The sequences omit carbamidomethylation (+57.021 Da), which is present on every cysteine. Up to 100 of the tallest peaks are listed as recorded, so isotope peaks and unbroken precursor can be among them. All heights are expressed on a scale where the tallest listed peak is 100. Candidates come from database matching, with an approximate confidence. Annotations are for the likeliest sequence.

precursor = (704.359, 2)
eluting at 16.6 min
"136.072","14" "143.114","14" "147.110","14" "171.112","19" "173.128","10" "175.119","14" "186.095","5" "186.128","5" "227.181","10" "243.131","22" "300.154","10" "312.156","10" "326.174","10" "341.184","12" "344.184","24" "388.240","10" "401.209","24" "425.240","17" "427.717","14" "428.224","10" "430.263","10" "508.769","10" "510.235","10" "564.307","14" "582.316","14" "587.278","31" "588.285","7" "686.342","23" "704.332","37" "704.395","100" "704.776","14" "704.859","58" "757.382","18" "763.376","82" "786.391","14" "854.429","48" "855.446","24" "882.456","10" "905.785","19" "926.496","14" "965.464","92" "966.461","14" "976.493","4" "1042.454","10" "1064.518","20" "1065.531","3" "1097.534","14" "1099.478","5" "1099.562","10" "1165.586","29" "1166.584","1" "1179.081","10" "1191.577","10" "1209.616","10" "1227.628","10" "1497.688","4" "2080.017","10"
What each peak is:
175.119 y1
243.131 b2
300.154 internal TTP
326.174 b3-H2O
344.184 b3
425.240 b4-H2O
763.376 y6
965.464 y8
966.461 y8 isotope
1064.518 y9
1165.586 y10
1166.584 y10 isotope
Top hit: LETVTTPENTFR - probable, 90%
Modified residues: none | Calculated mass: 1406.7042 Da | Bonds covered: 5 of 11 | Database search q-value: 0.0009 | Residues whose order the peaks leave open: L1-E2, P7-F11

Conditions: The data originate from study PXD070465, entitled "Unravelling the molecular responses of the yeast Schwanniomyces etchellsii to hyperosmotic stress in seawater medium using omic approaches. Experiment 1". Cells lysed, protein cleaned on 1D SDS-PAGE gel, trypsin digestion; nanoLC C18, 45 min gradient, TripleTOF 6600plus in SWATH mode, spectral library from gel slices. Recorded for this sample: organism: Schwanniomyces etchellsii; strain: CECT 11406; material: yeast cells. Proteins were subjected to digestion with trypsin. Mass spectrometer used: TripleTOF 6600+.